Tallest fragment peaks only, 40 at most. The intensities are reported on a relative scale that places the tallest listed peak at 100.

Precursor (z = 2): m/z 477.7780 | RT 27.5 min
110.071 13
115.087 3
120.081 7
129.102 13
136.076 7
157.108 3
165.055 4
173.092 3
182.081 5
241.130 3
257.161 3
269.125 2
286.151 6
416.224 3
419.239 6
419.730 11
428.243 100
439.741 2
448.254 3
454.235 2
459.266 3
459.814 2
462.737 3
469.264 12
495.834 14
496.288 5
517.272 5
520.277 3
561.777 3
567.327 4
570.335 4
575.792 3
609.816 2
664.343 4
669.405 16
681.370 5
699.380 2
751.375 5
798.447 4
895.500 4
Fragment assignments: 459.266 -> y4, 669.405 -> y6 +PI, 798.447 -> y7 +E, 286.151 -> b2 +RE, 496.288 -> b4 +PI, 567.327 -> b5 +A, 681.370 -> b6 +N, 419.239 -> b7(2+) +R, 257.161 -> y2-NH3, 269.125 -> b2-NH3, 664.343 -> b6-NH3, 469.264 -> precursor-NH3(2+)
Candidate peptides:
- REPIANRV	very high, 99%
Formula: C40H71N15O12; Calculated monoisotopic mass: 953.5407 Da; Mass error: +0.8 ppm; Matched intensity: 23%; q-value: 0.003; Source protein: NAD kinase 2, mitochondrial (NADK2, Q4G0N4); Residues: 378-385; Species: Homo sapiens; Neutral mass: 953.541 Da; Order not shown by the fragments: P3-I4

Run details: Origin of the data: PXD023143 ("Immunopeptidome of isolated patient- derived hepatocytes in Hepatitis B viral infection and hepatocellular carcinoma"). The sample was taken from Homo sapiens. The peptides were measured without protease digestion. Spectra were acquired by HCD fragmentation; the instrument was Orbitrap Fusion Lumos.